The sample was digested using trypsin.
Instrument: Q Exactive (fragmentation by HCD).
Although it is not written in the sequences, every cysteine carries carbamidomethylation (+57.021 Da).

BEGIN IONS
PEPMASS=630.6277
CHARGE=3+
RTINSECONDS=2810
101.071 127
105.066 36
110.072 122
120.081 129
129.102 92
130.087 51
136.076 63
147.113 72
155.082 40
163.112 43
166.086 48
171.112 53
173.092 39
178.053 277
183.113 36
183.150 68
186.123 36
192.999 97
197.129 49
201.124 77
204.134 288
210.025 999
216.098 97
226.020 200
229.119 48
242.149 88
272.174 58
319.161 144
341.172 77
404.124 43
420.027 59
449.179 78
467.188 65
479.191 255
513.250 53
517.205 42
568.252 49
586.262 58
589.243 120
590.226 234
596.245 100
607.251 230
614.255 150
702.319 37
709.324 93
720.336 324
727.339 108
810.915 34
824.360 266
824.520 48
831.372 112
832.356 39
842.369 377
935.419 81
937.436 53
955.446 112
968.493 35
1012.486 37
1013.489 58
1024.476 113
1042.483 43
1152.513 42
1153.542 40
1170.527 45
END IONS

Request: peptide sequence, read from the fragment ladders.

The neutral mass of the precursor (m/z 630.6277, 3+) is 1888.861 Da.

y series, C-terminal residue first, counted from water plus a proton (19.018):
y1 147.113: +128.095 = K
y2 204.134: +57.021 = G
y3 319.161: +115.027 = perhaps D
y4 479.191: +160.030 = C(+57.02)
y5 607.251: +128.060 = Q
y6 720.336: +113.085 = L/I
y8 935.419: +215.083 = a gap consistent with N + T, or Q + S
MH+ - last y ion: 954.45 = an open gap

b series, read from the N-terminus, beginning at a proton (1.007):
b ion 467.188: +466.181 = an open gap
b ion 614.255: +147.067 = F
b ion 727.339: +113.084 = L/I
b ion 842.369: +115.030 = D
b ion 955.446: +113.077 = L/I
b ion 1042.483: +87.037 = S
b ion 1170.527: +128.044 = Q

These singly charged ions give only part of the sequence: [466.181]FLDLSQLQC[115.027]GK. Any L could be I.

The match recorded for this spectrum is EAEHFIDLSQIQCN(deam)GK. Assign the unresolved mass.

EAEH accounts for the 466.181 gap (calc. 466.181).
N(deam) accounts for the 115.027 gap (calc. 115.027).
Peptide mass: 1888.863 Da (calculated).

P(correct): 99%
Ions assigned:
147.113,y1
204.134,y2
319.161,y3
479.191,y4
607.251,y5
720.336,y6
935.419,y8
467.188,b4
614.255,b5
727.339,b6
842.369,b7
955.446,b8
1042.483,b9
1170.527,b10
129.102,y1-H2O
130.087,y1-NH3
186.123,y2-H2O
590.226,y5-NH3
831.372,y7-NH3
449.179,b4-H2O
596.245,b5-H2O
709.324,b6-H2O
824.360,b7-H2O
937.436,b8-H2O
1024.476,b9-H2O
173.092,a2
586.262,a5
183.113,internal LS-H2O
201.124,internal LS
216.098,internal SQ
229.119,internal ID
242.149,internal QI
404.124,internal QCN(deam)
517.205,internal IQCN(deam)
101.071,immonium Q
110.072,immonium H
120.081,immonium F